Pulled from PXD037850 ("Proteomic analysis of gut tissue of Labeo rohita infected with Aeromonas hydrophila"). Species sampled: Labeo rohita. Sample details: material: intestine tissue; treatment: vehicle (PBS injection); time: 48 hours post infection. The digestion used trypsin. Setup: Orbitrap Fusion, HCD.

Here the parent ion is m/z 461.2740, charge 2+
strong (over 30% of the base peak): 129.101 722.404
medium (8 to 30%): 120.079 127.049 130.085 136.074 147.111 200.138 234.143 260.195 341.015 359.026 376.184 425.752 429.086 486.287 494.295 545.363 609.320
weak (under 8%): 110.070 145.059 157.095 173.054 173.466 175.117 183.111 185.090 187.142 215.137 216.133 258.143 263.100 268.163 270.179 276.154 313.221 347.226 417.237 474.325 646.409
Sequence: AKLDFISK - firm
Modified residues: none; Formula: C43H72N10O12; Monoisotopic mass: 920.5331 Da; Error: +0.4 ppm; Matched intensity: 64%; Bonds covered: 7 of 7; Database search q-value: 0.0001; Source protein: Collagen alpha-6(VI) chain (H4Q32_017381, A0ABQ8LZM1); Position in protein: 2139-2146; Protein's organism: Labeo rohita; Order taken from the database: none
Peak labels: [(120.079, "immonium F"), (129.101, "y_1-H2O"), (130.085, "y_1-NH3"), (147.111, "y_1"), (183.111, "b_2-NH3"), (200.138, "b_2"), (216.133, "y_2-H2O"), (234.143, "y_2"), (313.221, "b_3"), (347.226, "y_3"), (376.184, "LDF internal"), (417.237, "y_7-NH3^2"), (425.752, "y_7^2"), (494.295, "y_4"), (609.320, "y_5"), (722.404, "y_6")]